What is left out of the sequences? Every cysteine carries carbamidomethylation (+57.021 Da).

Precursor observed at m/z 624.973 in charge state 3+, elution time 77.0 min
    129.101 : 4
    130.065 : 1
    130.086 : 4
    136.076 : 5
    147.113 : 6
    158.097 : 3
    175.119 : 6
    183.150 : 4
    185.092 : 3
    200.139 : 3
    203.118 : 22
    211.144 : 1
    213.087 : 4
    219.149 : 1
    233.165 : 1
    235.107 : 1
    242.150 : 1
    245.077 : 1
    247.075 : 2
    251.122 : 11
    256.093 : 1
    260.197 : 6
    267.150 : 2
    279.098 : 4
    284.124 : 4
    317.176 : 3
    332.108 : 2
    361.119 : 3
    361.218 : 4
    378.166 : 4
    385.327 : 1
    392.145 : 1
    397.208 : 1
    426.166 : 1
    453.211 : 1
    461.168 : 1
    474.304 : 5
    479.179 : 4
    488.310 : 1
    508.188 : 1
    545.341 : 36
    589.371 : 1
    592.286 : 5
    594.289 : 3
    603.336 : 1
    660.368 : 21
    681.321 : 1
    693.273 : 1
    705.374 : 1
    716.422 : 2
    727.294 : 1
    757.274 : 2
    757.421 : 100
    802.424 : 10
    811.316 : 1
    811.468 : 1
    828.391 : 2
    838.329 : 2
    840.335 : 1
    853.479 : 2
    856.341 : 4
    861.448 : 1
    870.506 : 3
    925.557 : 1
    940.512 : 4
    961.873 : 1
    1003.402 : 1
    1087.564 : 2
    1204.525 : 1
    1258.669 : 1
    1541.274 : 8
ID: YDVFSDEFIPDALSVR - near certain, 99%
PTMs: none
Formula: C86H125N19O28
Bonds covered: 11 of 15
Precursor neutral mass: 1871.897 Da
Order taken from the database: Y1-D2, F4-D6, S14-V15
Peak identities: 175.119 = y1, 361.218 = y3, 474.304 = y4, 545.341 = y5, 660.368 = y6, 757.421 = y7, 870.506 = y8, 279.098 = b2, 378.166 = b3, 727.294 = b6, 856.341 = b7, 1003.402 = b8, 853.479 = y8-NH3, 838.329 = b7-H2O, 183.150 = int(IP-CO), 185.092 = int(PD-CO), 211.144 = int(IP), 213.087 = int(PD), 235.107 = int(FS), 245.077 = int(DE), 284.124 = int(PDA), 332.108 = int(SDE), 392.145 = int(DEF), 397.208 = int(IPDA), 479.179 = int(FSDE), 136.076 = immonium Y
Likely interfering peptide: FMMDNFFSHIDIDLK, charge 3, m/z 624.96; its peaks: 147.113 = y1, 260.197 = y2, 488.310 = y4, 603.336 = y5, 716.422 = y6, 940.512 = y8

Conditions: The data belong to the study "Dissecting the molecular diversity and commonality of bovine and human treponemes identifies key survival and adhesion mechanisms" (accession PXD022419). Recorded for this sample: organism: Treponema phagedenis; material: cell pellet. The protein sample was treated with trypsin for digestion. Source instrument: Q Exactive.